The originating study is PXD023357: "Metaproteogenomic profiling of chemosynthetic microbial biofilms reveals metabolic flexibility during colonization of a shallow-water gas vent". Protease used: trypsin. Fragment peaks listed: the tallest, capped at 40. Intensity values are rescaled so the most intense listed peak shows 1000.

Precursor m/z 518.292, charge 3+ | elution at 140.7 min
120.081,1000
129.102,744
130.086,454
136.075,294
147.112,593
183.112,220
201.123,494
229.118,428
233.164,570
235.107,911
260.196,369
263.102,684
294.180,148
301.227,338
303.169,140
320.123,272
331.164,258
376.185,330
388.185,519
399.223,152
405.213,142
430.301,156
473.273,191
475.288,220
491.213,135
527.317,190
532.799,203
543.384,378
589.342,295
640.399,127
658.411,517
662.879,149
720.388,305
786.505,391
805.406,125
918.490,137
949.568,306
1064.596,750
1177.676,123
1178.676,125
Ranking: no confident match
Observed mass: 1551.854 Da